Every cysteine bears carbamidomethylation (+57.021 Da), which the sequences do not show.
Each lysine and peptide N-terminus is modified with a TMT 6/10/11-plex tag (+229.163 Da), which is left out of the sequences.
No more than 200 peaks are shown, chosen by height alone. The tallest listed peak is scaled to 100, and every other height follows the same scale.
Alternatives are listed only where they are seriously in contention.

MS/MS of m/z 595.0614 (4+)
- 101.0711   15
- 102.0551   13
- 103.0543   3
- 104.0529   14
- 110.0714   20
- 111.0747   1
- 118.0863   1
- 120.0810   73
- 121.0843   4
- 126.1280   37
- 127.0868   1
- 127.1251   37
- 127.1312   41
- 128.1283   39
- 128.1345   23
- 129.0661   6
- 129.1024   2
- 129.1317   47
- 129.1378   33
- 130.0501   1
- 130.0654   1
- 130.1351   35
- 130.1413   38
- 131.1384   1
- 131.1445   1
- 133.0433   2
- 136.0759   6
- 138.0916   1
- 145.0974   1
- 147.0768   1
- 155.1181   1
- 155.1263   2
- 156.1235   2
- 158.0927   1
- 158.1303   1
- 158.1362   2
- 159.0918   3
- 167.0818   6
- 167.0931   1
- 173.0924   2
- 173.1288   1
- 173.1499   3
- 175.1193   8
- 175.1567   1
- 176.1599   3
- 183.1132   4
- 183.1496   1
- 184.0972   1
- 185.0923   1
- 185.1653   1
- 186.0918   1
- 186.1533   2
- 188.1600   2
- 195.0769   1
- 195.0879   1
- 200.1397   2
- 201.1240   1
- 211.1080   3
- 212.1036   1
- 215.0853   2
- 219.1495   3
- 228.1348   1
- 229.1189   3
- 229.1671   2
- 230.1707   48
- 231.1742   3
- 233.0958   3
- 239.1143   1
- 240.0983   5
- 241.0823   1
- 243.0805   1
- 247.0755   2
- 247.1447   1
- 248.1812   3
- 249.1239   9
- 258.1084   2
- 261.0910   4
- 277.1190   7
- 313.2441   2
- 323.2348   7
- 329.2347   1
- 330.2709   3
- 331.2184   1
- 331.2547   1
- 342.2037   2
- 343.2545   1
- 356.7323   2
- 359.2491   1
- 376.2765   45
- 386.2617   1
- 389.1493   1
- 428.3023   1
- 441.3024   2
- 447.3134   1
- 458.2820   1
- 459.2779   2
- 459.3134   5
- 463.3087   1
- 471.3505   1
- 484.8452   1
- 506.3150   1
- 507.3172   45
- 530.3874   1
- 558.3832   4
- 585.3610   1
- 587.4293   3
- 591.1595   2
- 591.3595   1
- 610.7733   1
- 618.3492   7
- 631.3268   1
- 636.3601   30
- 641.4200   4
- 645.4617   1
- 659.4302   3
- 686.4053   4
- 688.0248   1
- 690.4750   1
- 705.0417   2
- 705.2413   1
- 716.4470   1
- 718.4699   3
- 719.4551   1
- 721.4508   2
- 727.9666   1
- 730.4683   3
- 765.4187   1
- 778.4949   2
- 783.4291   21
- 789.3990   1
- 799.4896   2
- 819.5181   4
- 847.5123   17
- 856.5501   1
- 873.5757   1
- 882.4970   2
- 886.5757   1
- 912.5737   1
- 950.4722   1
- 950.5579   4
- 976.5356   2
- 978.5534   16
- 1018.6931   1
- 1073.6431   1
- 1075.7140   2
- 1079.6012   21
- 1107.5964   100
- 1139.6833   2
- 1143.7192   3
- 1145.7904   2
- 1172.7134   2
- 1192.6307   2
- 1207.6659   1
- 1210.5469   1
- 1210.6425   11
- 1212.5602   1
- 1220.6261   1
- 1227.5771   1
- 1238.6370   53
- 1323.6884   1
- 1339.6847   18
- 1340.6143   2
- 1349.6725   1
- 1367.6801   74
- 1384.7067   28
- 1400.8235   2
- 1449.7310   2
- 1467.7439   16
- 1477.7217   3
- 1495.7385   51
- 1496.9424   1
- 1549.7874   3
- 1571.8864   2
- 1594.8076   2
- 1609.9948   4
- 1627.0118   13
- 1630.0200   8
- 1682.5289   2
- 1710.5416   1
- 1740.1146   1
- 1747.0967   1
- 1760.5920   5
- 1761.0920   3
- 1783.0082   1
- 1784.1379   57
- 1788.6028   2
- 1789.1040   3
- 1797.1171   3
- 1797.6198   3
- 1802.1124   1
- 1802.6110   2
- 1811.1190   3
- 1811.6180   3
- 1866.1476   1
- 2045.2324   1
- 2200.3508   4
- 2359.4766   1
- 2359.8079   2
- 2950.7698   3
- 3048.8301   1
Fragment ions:
376.2765	y1 +K
507.3172	y2 +M
636.3601	y3 +E
783.4291	y4 +F
882.4970	y5 +V
587.4293	b1 +K
718.4699	b2 +M
847.5123	b3 +E
978.5534	b4 +M
1107.5964	b5 +E
1238.6370	b6 +M
1367.6801	b7 +E
1495.7385	b8 +Q
1594.8076	b9 +V
359.2491	y1-NH3
618.3492	y3-H2O
765.4187	y4-H2O
1220.6261	b6-H2O
1349.6725	b7-H2O
1477.7217	b8-H2O
789.3990	b9-NH3^2
690.4750	a2
819.5181	a3
950.5579	a4
1079.6012	a5
1210.6425	a6
1339.6847	a7
1467.7439	a8
200.1397	int. QV-CO
219.1495	int. VF-CO
228.1348	int. QV
233.0958	int. ME-CO
240.0983	int. EQ-H2O
243.0805	int. ME-H2O
247.1447	int. VF
249.1239	int. FE-CO
258.1084	int. EQ
261.0910	int. ME
277.1190	int. FE
389.1493	int. MEQ
101.0711	imm Q
102.0551	imm E
104.0529	imm M
120.0810	imm F
230.1707	intact tag
126.1280	reporter ion
127.1251	reporter ion
127.1312	reporter ion
128.1283	reporter ion
128.1345	reporter ion
129.1317	reporter ion
129.1378	reporter ion
130.1351	reporter ion
130.1413	reporter ion
131.1384	reporter ion
131.1445	reporter ion
121.0843	imm F M+1
231.1742	intact tag M+1
Best match: KMEMEMEQVFEMK
Confidence: 99%
Modifications: only the fixed ones | Monoisotopic mass: 2376.2170 Da | Explained intensity: 74% | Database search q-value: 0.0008 | Neutral mass: 2376.216 Da

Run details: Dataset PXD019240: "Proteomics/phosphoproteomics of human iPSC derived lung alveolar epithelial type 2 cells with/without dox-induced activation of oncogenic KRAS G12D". The sample was prepared from Homo sapiens. Sample details: strain: iPSC line with NKX2-1 GFP and SFTPC tdTomato reporters; material: iPSC-derived alveolar epithelial type 2 cells; genotype: doxycycline-inducible KRAS G12D in AAVS1; extract: whole proteome; tmt mix: doxycycline vs vehicle. Enzyme: trypsin. Spectra were acquired on Q Exactive HF-X. Processing: isotope clusters collapsed and converted to charge 1; other peaks left as measured.